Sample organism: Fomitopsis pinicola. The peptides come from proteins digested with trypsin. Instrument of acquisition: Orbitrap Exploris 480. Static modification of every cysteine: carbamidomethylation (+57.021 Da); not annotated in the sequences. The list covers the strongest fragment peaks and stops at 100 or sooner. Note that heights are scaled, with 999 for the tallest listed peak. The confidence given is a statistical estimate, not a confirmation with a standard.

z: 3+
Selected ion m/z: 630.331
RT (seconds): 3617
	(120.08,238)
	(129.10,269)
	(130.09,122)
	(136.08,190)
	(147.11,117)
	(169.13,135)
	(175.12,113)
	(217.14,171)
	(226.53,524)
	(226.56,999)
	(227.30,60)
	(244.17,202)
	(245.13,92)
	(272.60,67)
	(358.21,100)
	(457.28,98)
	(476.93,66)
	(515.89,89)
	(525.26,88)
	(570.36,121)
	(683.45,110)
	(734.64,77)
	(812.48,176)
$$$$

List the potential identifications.
IMEKGEM(+15.99)ELEIIVNPK - 90%; alternatively IM(+15.99)EKGEMELEIIVNPK - 5%

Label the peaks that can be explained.
y1-H2O = 129.10 | y1-NH3 = 130.09 | y1 = 147.11 | a2 = 217.14 | y2 = 244.17 | b2 = 245.13 | y3 = 358.21 | y4 = 457.28 | y5 = 570.36 | y6 = 683.45 | y7 = 812.48

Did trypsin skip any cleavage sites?
Yes; the enzyme missed 1, after K4.